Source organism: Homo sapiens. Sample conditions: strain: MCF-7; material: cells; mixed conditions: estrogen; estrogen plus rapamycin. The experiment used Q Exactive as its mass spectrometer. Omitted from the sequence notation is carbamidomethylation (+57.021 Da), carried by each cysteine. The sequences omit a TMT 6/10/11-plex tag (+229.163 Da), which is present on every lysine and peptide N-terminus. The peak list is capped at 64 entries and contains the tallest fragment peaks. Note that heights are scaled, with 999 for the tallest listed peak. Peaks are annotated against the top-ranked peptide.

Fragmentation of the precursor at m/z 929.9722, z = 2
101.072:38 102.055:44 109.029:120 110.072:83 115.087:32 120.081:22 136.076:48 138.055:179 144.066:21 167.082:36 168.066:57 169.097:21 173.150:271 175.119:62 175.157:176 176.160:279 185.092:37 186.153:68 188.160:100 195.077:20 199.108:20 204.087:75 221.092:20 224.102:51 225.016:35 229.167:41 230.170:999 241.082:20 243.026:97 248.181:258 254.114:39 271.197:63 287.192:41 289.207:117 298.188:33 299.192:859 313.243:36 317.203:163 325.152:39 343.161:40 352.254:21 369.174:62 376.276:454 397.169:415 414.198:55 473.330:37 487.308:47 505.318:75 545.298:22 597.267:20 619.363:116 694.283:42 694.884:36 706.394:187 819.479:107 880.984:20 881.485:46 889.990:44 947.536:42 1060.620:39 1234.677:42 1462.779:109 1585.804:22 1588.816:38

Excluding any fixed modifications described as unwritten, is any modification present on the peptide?
Yes, list phosphorylation on S1.

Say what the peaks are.
y1 +K (376.276), y2 +E (505.318), y3 +N (619.363), y4 +S (706.394), y5 +I (819.479), y6 +Q (947.536), y7 +L (1060.620), y9 +SS (1234.677), y11 +PM (1462.779), b1 +S(ph) (397.169), y2-H2O (487.308), b4-H2O (694.283), a1 (369.174), a3 (597.267), p-H3PO4²⁺ (880.984), Imm-Q (101.072), Imm-E (102.055), whole tag (230.170)

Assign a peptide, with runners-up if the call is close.
  S(ph)PMSSLQISNEK: 99%

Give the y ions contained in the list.
y1, y2, y3, y4, y5, y6, y7, y9 and y11.

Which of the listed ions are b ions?
b1.

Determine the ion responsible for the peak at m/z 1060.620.
mz=1060.620; ion=y7; description=the last 7 residues (LQISNEK), charge 1+